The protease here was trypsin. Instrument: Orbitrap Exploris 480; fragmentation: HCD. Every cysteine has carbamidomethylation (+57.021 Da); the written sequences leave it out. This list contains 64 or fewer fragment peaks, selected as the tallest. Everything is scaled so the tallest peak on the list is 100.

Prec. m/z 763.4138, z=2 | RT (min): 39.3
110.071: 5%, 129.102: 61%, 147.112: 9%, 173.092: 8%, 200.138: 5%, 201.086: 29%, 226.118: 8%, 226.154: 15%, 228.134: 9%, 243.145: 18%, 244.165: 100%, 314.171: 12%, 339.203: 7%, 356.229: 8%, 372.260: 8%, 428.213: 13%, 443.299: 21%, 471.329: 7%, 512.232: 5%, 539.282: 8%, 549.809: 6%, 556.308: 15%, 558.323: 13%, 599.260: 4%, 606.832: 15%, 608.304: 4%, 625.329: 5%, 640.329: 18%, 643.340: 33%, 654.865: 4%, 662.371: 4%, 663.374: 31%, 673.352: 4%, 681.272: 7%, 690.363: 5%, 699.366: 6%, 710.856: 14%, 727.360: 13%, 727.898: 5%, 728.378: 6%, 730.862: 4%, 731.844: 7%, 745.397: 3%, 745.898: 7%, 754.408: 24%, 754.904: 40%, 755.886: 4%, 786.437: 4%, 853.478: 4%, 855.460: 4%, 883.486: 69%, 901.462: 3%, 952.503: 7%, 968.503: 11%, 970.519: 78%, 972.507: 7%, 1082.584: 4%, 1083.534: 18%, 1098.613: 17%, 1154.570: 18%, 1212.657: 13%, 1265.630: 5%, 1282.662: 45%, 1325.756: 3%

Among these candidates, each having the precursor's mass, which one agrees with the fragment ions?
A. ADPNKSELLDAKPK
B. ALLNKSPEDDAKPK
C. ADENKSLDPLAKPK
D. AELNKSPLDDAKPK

D - AELNKSPLDDAKPK. The b and y ions that match come to 12 for A, 13 for B, 9 for C and 26 for D.

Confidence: firm, 99%
Peak identities: {"147.11": "y1", "244.17": "y2", "372.26": "y3", "443.30": "y4", "558.32": "y5", "673.35": "y6", "786.44": "y7", "883.49": "y8", "970.52": "y9", "1098.61": "y10", "549.81": "y10^2", "1212.66": "y11", "606.83": "y11^2", "663.37": "y12^2", "727.90": "y13^2", "201.09": "b2", "314.17": "b3", "428.21": "b4", "556.31": "b5", "643.34": "b6", "853.48": "b8", "968.50": "b9", "1083.53": "b10", "1154.57": "b11", "1282.66": "b12", "690.36": "b13^2", "129.10": "y1-18", "226.15": "y2-18", "952.50": "y9-18", "654.87": "y12-17^2", "539.28": "b5-17", "625.33": "b6-18", "1265.63": "b12-17", "173.09": "a2", "754.41": "precursor-18^2", "754.90": "precursor-17^2", "200.14": "int AK", "228.13": "int LN", "243.15": "int NK", "356.23": "int LNK", "512.23": "int PLDDA", "640.33": "int PLDDAK"}